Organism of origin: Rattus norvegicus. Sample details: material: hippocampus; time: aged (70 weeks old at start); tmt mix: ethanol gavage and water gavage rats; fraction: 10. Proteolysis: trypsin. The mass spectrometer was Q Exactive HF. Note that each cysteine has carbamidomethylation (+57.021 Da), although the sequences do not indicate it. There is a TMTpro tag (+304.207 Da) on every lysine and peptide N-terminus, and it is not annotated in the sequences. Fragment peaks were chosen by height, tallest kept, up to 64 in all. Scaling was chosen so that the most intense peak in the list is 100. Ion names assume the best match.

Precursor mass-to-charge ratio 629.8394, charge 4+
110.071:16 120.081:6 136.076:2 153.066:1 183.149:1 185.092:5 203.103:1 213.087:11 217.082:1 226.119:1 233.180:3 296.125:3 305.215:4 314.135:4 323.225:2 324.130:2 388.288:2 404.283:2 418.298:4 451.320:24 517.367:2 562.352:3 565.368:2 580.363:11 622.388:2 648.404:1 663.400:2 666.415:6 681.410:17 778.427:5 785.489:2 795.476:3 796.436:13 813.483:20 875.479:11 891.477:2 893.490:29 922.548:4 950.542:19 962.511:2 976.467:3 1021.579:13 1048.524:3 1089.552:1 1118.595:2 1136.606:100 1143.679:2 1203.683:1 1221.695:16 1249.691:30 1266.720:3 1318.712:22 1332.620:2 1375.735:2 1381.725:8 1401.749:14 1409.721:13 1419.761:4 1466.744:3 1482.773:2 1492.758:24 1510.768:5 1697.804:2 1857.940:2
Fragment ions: 451.32 (y1 +K); 580.36 (y2 +E); 681.41 (y3 +T); 796.44 (y4 +D); 893.49 (y5 +P); 418.30 (b1 +L); 565.37 (b2 +F); 666.42 (b3 +T); 813.48 (b4 +F); 950.54 (b5 +H); 1021.58 (b6 +A); 1136.61 (b7 +D); 1249.69 (b8 +I); 1409.72 (b9 +C); 1510.77 (b10 +T); 562.35 (y2-H2O); 663.40 (y3-H2O); 778.43 (y4-H2O); 875.48 (y5-H2O); 648.40 (b3-H2O); 795.48 (b4-H2O); 1118.60 (b7-H2O); 1492.76 (b10-H2O); 785.49 (a4); 922.55 (a5); 1221.70 (a8); 1381.73 (a9); 1482.77 (a10); 185.09 (int(PD-CO)); 213.09 (int(PD)); 217.08 (int(DT)); 296.13 (int(PDT-H2O)); 314.14 (int(PDT)); 324.13 (int(HAD)); 110.07 (H immonium); 120.08 (F immonium); 305.22 (cleaved tag)
Best match: LFTFHADICTLPDTEK, probability 0.99
Mods: only the fixed ones | Intensity explained: 83% | Source protein: Albumin (ALB, P02769) | Residues: 529-544 | Taxon: Bos taurus | Precursor neutral mass: 2515.328 Da